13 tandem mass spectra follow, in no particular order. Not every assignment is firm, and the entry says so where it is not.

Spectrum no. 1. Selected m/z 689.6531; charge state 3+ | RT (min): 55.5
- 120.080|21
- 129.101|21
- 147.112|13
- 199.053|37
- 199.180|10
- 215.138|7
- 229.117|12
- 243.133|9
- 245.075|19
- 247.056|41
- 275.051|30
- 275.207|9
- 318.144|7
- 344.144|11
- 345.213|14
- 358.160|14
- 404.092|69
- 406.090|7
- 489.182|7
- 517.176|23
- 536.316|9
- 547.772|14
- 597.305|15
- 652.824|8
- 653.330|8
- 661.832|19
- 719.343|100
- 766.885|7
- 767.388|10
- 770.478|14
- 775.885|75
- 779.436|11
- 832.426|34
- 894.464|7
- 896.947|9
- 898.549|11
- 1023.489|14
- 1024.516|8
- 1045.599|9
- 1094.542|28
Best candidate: C[Pyro-carbamidomethyl]MELIDEVAEDKDNFKK
P(correct): 0.75
Ion assignments: 147.112 y1+, 275.207 y2+, 536.316 y4+, 779.436 y6+, 894.464 y7+, 1094.542 y9+, 547.772 y9++, 597.305 y10++, 661.832 y11++, 719.343 y12++, 775.885 y13++, 832.426 y14++, 896.947 y15++, 275.051 b2+, 404.092 b3+, 517.176 b4+, 129.101 y1-H2O+, 652.824 y11-H2O++, 766.885 y13-H2O++, 247.056 a2+, 489.182 a4+, 215.138 int EL-CO, 229.117 int ID, 243.133 int EL, 245.075 int DE, 344.144 int DEV, 358.160 int IDE, 120.080 immonium F, 653.330 y11-H2O++ iso1, 767.388 y13-H2O++ iso1

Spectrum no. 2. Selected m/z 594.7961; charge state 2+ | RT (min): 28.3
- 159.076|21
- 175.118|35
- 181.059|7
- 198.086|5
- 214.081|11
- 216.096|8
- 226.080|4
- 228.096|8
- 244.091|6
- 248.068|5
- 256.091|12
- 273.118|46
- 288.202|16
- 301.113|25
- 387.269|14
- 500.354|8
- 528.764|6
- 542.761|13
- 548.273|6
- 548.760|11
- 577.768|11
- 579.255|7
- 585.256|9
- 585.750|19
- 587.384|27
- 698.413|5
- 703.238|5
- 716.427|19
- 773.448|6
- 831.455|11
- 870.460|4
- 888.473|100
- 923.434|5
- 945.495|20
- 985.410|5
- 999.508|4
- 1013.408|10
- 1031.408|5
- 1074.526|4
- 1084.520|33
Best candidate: NE[Carbamidomethyl]GDESLVLR
P(correct): 0.40
Competing matches: [Carbamidomethyl]-NEGDESLVLR (0.30)
Ion assignments, taking the likeliest candidate: 175.118 y1+, 288.202 y2+, 387.269 y3+, 500.354 y4+, 587.384 y5+, 716.427 y6+, 831.455 y7+, 888.473 y8+, 1074.526 y9+, 301.113 b2+, 698.413 y6-H2O+, 870.460 y8-H2O+, 528.764 y9-H2O++, 273.118 a2+, 216.096 int E[Carbamidomethyl]G-CO, 226.080 int E[Carbamidomethyl]G-H2O, 244.091 int E[Carbamidomethyl]G

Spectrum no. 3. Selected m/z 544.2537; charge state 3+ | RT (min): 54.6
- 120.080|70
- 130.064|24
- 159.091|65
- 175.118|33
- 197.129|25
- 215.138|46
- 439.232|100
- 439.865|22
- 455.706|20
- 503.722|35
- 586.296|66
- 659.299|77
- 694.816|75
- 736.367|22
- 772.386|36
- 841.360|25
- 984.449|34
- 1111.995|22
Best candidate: ELAPVDPDWFYTR, carrying a sodium ion in place of a proton (+21.982 Da) at an undetermined site
P(correct): 0.90
Ion assignments: 175.118 y1+, 439.232 y3+, 586.296 y4+, 772.386 y5+, 503.722 y7++, 659.299 y10++, 439.865 y10+++, 694.816 y11++, 841.360 b8-H2O+, 215.138 a2+, 197.129 int PV, 120.080 immonium F, 159.091 immonium W

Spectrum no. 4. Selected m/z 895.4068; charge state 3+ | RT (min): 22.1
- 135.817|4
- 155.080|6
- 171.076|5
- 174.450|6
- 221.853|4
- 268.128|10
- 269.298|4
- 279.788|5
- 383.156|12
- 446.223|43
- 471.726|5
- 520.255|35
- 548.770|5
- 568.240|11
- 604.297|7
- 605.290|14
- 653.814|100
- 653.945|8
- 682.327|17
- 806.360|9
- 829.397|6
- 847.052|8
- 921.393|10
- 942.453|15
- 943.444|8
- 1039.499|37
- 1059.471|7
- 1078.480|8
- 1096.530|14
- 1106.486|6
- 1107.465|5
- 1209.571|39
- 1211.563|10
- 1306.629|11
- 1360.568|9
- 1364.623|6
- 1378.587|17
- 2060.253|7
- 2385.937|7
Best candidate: GAP[Oxidation]GPDGPP[Oxidation]GVDGQSGPP[Oxidation]GPP[Oxidation]GPAGTP[Oxidation]GEK
P(correct): 0.35
Ion assignments: 446.223 y4+, 604.297 y6+, 829.397 y9+, 942.453 y10+, 471.726 y10++, 1039.499 y11+, 520.255 y11++, 1096.530 y12+, 548.770 y12++, 1209.571 y13+, 605.290 y13++, 1306.629 y14+, 653.814 y14++, 682.327 y15++, 568.240 b7+, 1106.486 b13+, 1378.587 b16+, 1078.480 y24-H2O++, 1360.568 b16-H2O+, 155.080 int GP, 171.076 int P[Oxidation]G, 268.128 int P[Oxidation]GP, 383.156 int P[Oxidation]GPD

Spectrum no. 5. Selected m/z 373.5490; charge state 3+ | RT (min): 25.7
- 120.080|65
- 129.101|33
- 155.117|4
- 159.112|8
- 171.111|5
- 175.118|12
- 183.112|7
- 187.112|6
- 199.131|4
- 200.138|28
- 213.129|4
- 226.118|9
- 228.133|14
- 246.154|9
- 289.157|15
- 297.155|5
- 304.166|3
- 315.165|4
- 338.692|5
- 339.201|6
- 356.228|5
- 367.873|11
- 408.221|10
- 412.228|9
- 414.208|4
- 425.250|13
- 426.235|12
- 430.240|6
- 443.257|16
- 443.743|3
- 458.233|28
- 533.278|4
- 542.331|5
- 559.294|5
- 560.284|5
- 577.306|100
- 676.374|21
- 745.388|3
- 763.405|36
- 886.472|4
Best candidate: KNLSVFT[Dehydrated]TAR
P(correct): 0.45
Competing matches: KNLSVFTT[Dehydrated]AR (0.45)
Ion assignments, taking the likeliest candidate: 175.118 y1+, 246.154 y2+, 430.240 y4+, 577.306 y5+, 289.157 y5++, 676.374 y6+, 338.692 y6++, 763.405 y7+, 356.228 b3+, 443.257 b4+, 542.331 b5+, 412.228 y4-H2O+, 559.294 y5-H2O+, 560.284 y5-NH3+, 745.388 y7-H2O+, 226.118 b2-NH3+, 339.201 b3-NH3+, 425.250 b4-H2O+, 426.235 b4-NH3+, 213.129 b4-H2O++, 367.873 parent-NH3+++, 200.138 int NL-CO, 228.133 int NL, 297.155 int NLS-H2O, 315.165 int NLS, 120.080 immonium F

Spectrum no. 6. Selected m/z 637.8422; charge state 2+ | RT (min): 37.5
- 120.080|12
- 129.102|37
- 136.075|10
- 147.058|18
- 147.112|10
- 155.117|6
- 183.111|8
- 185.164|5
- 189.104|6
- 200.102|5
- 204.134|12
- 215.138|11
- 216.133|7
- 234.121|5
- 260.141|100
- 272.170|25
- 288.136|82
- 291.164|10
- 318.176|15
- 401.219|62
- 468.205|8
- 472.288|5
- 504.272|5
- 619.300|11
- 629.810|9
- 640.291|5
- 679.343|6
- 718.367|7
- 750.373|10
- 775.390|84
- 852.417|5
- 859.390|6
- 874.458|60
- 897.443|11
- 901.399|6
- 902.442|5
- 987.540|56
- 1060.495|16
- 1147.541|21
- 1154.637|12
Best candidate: C[Propionamide]LLVGVDNVGSK
P(correct): 0.70
Ion assignments: 147.112 y1+, 291.164 y3+, 504.272 y5+, 619.300 y6+, 718.367 y7+, 775.390 y8+, 874.458 y9+, 987.540 y10+, 288.136 b2+, 401.219 b3+, 129.102 y1-H2O+, 216.133 y2-H2O+, 147.058 a1+, 260.141 a2+

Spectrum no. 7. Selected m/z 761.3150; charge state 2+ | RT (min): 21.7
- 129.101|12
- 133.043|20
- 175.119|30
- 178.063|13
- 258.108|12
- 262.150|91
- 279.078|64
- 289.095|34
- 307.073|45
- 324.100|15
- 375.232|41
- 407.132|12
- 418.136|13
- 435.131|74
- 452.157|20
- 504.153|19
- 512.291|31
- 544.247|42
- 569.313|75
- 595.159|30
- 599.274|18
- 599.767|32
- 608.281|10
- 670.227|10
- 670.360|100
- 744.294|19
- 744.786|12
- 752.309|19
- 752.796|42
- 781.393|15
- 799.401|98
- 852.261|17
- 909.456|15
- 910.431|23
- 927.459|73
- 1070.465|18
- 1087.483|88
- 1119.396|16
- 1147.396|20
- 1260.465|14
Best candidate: C[Pyro-carbamidomethyl]YQC[Carbamidomethyl]QETGHISR
P(correct): 0.75
Ion assignments: 175.119 y1+, 262.150 y2+, 375.232 y3+, 512.291 y4+, 569.313 y5+, 670.360 y6+, 799.401 y7+, 927.459 y8+, 1087.483 y9+, 544.247 y9++, 608.281 y10++, 307.073 b2+, 435.131 b3+, 595.159 b4+, 852.261 b6+, 1147.396 b9+, 1260.465 b10+, 781.393 y7-H2O+, 909.456 y8-H2O+, 910.431 y8-NH3+, 1070.465 y9-NH3+, 599.274 y10-H2O++, 599.767 y10-NH3++, 279.078 a2+, 407.132 a3+, 1119.396 a9+, 752.309 parent-H2O++, 752.796 parent-NH3++, 258.108 int QE, 289.095 int QC[Carbamidomethyl], 418.136 int C[Carbamidomethyl]QE, 452.157 int YQC[Carbamidomethyl], 133.043 immonium C(cam)

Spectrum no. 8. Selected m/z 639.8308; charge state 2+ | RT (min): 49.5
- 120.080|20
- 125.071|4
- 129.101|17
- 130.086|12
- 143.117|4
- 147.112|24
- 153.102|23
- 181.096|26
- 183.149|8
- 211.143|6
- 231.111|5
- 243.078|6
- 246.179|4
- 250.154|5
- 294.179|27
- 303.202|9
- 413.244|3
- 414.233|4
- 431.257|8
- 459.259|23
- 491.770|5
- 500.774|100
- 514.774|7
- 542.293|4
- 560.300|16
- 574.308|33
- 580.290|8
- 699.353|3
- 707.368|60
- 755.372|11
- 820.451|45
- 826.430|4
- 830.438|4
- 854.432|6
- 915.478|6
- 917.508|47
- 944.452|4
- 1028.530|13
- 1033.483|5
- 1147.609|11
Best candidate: MFT[Dehydrated]PLFEQGVK
P(correct): 0.90
Ion assignments: 147.112 y1+, 246.179 y2+, 303.202 y3+, 431.257 y4+, 560.300 y5+, 707.368 y6+, 820.451 y7+, 917.508 y8+, 459.259 y8++, 500.774 y9++, 1147.609 y10+, 574.308 y10++, 1033.483 b9+, 129.101 y1-H2O+, 130.086 y1-NH3+, 414.233 y4-NH3+, 542.293 y5-H2O+, 491.770 y9-H2O++, 153.102 int T[Dehydrated]P-CO, 181.096 int T[Dehydrated]P, 183.149 int PL-CO, 211.143 int PL, 231.111 int FT[Dehydrated], 294.179 int T[Dehydrated]PL, 120.080 immonium F

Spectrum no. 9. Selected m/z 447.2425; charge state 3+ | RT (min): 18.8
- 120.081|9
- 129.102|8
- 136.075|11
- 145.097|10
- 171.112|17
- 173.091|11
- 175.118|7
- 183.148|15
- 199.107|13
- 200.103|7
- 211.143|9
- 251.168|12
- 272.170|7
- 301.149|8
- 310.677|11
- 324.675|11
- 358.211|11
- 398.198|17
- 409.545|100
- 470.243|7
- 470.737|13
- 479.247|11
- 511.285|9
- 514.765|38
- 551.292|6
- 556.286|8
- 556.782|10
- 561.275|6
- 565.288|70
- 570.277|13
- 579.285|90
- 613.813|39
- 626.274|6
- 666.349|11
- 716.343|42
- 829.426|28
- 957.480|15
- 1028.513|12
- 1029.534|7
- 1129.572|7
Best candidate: LPTAQIHYQP[Oxidation]R
P(correct): 0.40
Ion assignments: 175.118 y1+, 579.285 y4+, 716.343 y5+, 829.426 y6+, 957.480 y7+, 479.247 y7++, 1028.513 y8+, 514.765 y8++, 1129.572 y9+, 565.288 y9++, 613.813 y10++, 409.545 y10+++, 211.143 b2+, 511.285 b5+, 136.075 y2-NH3++, 200.103 y3-NH3++, 561.275 y4-H2O+, 470.737 y7-NH3++, 556.286 y9-H2O++, 183.148 a2+, 145.097 int TA-CO, 171.112 int PT-CO, 173.091 int TA, 199.107 int PT, 301.149 int TAQ, 398.198 int PTAQ

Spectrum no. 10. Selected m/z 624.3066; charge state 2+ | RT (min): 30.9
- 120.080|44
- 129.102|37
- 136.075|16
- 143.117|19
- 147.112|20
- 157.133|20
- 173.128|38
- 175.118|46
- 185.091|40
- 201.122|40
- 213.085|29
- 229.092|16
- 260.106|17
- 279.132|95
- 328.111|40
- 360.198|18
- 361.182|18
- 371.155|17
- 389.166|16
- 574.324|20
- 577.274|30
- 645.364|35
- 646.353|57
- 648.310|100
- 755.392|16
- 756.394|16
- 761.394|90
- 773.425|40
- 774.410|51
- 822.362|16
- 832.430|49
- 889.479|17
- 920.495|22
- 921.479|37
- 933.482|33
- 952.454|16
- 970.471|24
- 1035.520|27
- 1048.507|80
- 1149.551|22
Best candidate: DPN[Deamidated]FQATIGQR
P(correct): 0.98
Ion assignments: 175.118 y1+, 360.198 y3+, 574.324 y5+, 645.364 y6+, 773.425 y7+, 920.495 y8+, 1035.520 y9+, 213.085 b2+, 328.111 b3+, 756.394 y7-NH3+, 185.091 a2+, 120.080 immonium F

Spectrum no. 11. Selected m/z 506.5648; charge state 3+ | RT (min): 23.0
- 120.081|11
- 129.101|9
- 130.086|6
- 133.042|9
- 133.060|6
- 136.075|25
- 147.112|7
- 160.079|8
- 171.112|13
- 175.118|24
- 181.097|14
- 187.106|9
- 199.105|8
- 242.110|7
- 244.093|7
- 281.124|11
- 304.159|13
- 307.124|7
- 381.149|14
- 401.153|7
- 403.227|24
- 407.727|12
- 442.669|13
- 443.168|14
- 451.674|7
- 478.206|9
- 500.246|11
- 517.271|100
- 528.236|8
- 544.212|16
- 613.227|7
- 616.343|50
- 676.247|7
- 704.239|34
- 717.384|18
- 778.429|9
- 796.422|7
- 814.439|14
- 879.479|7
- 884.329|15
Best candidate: N[Deamidated]QHYC[Carbamidomethyl]PTVNVER
P(correct): 0.90
Competing matches: NQ[Deamidated]HYC[Carbamidomethyl]PTVNVER (0.10)
Ion assignments, taking the likeliest candidate: 175.118 y1+, 304.159 y2+, 403.227 y3+, 517.271 y4+, 616.343 y5+, 717.384 y6+, 814.439 y7+, 407.727 y7++, 244.093 b2+, 381.149 b3+, 544.212 b4+, 704.239 b5+, 401.153 b6++, 451.674 b7++, 500.246 y4-NH3+, 796.422 y7-H2O+, 884.329 b7-H2O+, 442.669 b7-H2O++, 676.247 a5+, 171.112 int PT-CO, 181.097 int PT-H2O, 199.105 int PT, 133.042 immonium C(cam), 136.075 immonium Y, 443.168 b7-H2O++ iso1

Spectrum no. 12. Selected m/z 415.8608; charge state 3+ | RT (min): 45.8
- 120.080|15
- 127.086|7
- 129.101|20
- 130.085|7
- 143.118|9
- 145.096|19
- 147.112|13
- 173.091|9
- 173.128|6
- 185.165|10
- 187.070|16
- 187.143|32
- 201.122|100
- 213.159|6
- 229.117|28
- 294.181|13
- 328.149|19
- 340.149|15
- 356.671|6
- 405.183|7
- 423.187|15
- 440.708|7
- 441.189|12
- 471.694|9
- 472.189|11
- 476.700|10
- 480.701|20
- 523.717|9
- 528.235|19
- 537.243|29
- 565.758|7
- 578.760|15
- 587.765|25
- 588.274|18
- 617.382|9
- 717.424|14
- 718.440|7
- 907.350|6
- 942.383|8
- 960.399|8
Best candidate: ATIDDALVDFK with a calcium ion in place of two protons (+37.947 Da); the site is not settled
P(correct): 0.90
Ion assignments: 147.112 y1+, 294.181 y2+, 423.187 y7++, 960.399 y8+, 480.701 y8++, 537.243 y9++, 587.765 y10++, 173.091 b2+, 129.101 y1-H2O+, 130.085 y1-NH3+, 942.383 y8-H2O+, 471.694 y8-H2O++, 472.189 y8-NH3++, 528.235 y9-H2O++, 578.760 y10-H2O++, 145.096 a2+, 120.080 immonium F

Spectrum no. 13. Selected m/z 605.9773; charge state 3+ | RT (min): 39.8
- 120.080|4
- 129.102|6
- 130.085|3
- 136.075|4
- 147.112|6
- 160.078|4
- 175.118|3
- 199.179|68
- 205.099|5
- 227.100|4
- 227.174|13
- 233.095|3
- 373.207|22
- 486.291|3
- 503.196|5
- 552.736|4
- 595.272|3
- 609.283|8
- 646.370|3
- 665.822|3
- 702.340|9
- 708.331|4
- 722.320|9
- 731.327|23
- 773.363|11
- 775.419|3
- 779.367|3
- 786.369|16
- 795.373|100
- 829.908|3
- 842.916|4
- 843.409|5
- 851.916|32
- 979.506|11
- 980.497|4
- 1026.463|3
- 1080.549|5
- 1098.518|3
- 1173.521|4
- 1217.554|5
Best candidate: IIGESVTVAAHDVIPEK with a calcium ion in place of two protons (+37.947 Da); the site is not settled
P(correct): 0.40
Ion assignments: 147.112 y1+, 373.207 y3+, 486.291 y4+, 702.340 y13++, 795.373 y15++, 851.916 y16++, 227.174 b2+, 665.822 b13++, 129.102 y1-H2O+, 130.085 y1-NH3+, 1098.518 y10-H2O+, 786.369 y15-H2O++, 842.916 y16-H2O++, 843.409 y16-NH3++, 199.179 a2+, 227.100 int PE

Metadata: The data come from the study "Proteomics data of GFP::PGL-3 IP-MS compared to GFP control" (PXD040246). Sample species: Caenorhabditis elegans. Conditions of this sample: material: embryos; treatment: heat stress (26 °C); extract: GFP-Trap immunoprecipitation. Protein digestion was performed with trypsin. Data were collected with HCD fragmentation on Orbitrap Exploris 480.